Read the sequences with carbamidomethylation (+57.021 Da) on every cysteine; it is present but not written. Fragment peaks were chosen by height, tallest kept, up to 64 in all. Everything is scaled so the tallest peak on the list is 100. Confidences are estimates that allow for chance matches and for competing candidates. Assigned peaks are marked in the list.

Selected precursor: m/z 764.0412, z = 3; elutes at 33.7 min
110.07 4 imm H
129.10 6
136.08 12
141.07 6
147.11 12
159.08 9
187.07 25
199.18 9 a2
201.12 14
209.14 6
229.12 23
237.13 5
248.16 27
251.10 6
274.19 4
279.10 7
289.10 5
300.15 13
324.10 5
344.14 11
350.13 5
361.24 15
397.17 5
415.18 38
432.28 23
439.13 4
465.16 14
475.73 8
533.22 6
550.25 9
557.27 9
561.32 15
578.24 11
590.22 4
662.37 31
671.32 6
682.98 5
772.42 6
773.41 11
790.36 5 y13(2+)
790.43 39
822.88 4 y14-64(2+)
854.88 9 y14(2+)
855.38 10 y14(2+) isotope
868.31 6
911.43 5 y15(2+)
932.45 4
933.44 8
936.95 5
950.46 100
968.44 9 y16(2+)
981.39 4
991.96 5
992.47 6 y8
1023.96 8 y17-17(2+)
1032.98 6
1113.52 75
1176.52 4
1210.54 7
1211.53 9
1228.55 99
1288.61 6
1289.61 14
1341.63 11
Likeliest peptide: LLQNIESESHFGKDLEM(+15.99)QR (90%)
Modified residues: oxidation on M17
Chemical formula: C97H156N28O34S
Calculated monoisotopic mass: 2289.1059 Da
Precursor error: -1.8 ppm
Matched intensity: 8%
Backbone bonds with an ion: 5 of 18
From protein: Membrane protein insertase YidC (yidC, A0A2D3L8E2)
Protein positions: 329-347
Measured neutral mass: 2289.102 Da
Residues the ladder does not order: L1-Q3, S7-F11, G12-R19
Probable co-eluting peptide: ADIDYCQTEALTK (2+), giving y1 147.11, b2 187.07, y2 248.16, b3 300.15, y3 361.24, b4 415.18, y4 432.28, y5 561.32, b5 578.24, y6 662.37, y7 790.43, y8 950.46, y9 1113.52, y10 1228.55, y11 1341.63

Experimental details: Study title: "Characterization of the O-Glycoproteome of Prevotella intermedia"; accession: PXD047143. This sample is of Prevotella intermedia ATCC 25611 = DSM 20706 origin. Experimental condition: strain: ATCC 25611. Digestion of the proteins employed trypsin. Run on Orbitrap Fusion Lumos.